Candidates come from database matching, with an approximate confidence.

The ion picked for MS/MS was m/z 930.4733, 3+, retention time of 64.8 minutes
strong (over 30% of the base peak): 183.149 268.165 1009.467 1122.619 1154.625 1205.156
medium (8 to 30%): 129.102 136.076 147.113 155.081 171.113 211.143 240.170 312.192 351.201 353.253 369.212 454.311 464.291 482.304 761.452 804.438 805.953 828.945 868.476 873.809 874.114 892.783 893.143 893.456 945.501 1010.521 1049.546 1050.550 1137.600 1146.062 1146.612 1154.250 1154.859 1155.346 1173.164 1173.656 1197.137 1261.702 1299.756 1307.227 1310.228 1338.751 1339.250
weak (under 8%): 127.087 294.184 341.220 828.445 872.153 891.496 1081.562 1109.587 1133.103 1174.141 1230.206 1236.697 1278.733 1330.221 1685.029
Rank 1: IGPITPLEFYREHVKPLFNM(ox)EDK
How sure: 0.60
Precursor neutral mass: 2788.398 Da
Interpreted peaks:
* 129.10 = y1-H2O
* 136.08 = immonium Y
* 147.11 = y1
* 171.11 = b2
* 240.17 = a3
* 268.17 = b3
* 464.29 = b5-H2O
* 482.30 = b5
* 892.78 = y22+++
* 1009.47 = y8
* 1146.06 = y18-NH3++

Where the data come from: The sample was taken from Homo sapiens. Protein cleavage by trypsin. The fragmentation method was HCD.